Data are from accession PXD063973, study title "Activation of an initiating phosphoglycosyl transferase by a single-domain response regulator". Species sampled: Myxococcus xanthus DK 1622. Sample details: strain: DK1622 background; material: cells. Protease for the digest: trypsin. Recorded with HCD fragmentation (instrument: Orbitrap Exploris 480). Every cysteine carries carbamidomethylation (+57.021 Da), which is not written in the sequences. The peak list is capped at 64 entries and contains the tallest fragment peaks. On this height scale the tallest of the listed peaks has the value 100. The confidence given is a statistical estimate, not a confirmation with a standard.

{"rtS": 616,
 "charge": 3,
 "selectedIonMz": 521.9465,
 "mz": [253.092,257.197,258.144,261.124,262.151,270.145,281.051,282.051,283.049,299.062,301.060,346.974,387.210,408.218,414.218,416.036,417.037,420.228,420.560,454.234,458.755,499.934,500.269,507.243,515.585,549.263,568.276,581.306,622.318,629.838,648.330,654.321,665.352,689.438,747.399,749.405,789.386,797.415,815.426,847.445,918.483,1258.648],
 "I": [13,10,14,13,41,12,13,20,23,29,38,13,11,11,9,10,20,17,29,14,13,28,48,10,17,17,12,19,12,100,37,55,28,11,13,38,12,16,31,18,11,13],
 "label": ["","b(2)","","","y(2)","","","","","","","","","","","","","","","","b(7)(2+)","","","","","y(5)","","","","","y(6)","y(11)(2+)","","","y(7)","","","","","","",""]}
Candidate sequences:
1. KKPYYHVVATDSR (confidence 90%)
Mods: none | Error: -1.8 ppm | Share of listed intensity explained: 20% | Cleavages seen: 5 of 12 | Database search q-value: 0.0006 | From protein: Small ribosomal subunit protein bS16 (rpsP, Q1D6I5) | Protein positions: 14-26 | Taxon: Myxococcus xanthus